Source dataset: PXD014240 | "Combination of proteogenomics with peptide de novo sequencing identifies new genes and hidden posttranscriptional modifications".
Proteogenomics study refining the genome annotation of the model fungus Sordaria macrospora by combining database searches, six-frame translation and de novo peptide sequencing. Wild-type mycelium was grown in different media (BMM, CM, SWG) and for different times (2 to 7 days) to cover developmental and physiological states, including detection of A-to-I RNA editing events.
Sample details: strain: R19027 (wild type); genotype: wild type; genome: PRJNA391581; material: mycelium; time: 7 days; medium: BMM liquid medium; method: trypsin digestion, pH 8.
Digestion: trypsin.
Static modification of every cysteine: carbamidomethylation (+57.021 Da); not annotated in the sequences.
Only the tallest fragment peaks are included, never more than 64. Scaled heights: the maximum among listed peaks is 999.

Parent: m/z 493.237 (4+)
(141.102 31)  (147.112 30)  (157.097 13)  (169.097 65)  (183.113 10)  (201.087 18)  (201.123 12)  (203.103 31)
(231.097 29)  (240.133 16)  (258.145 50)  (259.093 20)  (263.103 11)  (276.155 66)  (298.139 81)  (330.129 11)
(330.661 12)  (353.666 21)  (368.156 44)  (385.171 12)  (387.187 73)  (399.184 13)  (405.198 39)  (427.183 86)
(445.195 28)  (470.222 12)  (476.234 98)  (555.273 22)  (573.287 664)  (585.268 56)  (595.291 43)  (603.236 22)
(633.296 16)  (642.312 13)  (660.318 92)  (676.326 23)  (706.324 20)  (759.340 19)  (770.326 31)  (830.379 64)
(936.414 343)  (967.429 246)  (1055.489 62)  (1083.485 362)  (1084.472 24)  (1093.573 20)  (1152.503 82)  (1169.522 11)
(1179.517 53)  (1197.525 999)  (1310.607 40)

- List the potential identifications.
  TEHARPEDFNISPAEEK
Estimated probability: 99%
Close rivals: n/a

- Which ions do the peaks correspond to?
  internal PA-CO 141.102
y1 147.112
internal PA 169.097
internal IS-H2O 183.113
internal AE 201.087
internal IS 201.123
y3++ 203.103
b2 231.097
y2-H2O 258.145
internal EE 259.093
internal DF 263.103
y2 276.155
internal PAE 298.139
internal AEE 330.129
y6++ 330.661
b3 368.156
internal SPAE 385.171
y3-H2O 387.187
y3 405.198
internal PAEE 427.183
y4 476.234
y5-H2O 555.273
y5 573.287
b5 595.291
internal PEDFN 603.236
y6-H2O 642.312
y6 660.318
b8 936.414
a9 1055.489
b9 1083.485
b10-H2O 1179.517
b10 1197.525
b11 1310.607

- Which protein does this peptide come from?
  Major facilitator superfamily (MFS) profile domain-containing protein (SMACR_03677, A0A8S8ZW77), residues 49 to 65.

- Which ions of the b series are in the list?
  b2, b3, b5, b8, b9, b10 and b11.

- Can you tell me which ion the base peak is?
  At m/z 1197.525: b10, corresponding to the first 10 residues (TEHARPEDFN), charge 1+.

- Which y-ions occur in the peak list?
  y1, y2, y3, y4, y5 and y6.